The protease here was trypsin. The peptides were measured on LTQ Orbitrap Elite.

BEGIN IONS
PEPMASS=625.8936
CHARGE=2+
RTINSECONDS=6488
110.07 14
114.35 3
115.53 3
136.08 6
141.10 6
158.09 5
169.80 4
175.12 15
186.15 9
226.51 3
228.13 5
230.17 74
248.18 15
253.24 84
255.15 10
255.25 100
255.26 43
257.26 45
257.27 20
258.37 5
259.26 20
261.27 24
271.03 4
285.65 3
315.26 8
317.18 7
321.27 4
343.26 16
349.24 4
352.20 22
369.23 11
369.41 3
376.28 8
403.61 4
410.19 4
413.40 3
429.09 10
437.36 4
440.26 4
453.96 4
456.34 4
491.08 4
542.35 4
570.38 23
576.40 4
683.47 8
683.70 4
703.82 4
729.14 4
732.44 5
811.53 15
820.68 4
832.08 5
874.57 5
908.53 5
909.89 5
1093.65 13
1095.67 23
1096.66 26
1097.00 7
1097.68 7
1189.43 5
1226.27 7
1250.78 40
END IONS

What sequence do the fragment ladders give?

Precursor at m/z 625.8936 and 2+, hence neutral mass 1249.773 Da.

y ions: C-terminus first, starting mass water plus a proton (19.018):
y1 175.12: +156.10 = R
y3 369.23: +194.11 = a gap consistent with P + P
y4 440.26: +71.03 = A
y? 908.53: +468.27 = a gap of unknown composition
Last y ion to MH+: 342.25 = L/I with the terminal +229.16

b series from the N-terminal end, starting value H+ (1.007):
b1 343.26: +342.25 = L/I with the terminal +229.16
b2 456.34: +113.08 = L/I
b3 570.38: +114.04 = N
b4 683.47: +113.09 = L/I
b5 811.53: +128.06 = Q

From these steps alone: (+229.16)-LLNLQA(194.11 Da)R. Read L as L or I.

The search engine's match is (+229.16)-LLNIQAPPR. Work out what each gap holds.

- PP: calculated 194.106, observed 194.11
The peptide's calculated mass is 1249.771 Da.

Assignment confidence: high
Annotation: 175.12 y1; 369.23 y3; 440.26 y4; 908.53 y8; 343.26 b1; 456.34 b2; 570.38 b3; 683.47 b4; 811.53 b5; 158.09 y1-NH3; 255.15 y2-NH3; 352.20 y3-NH3; 315.26 a1; 1250.78 precursor; 230.17 cleaved tag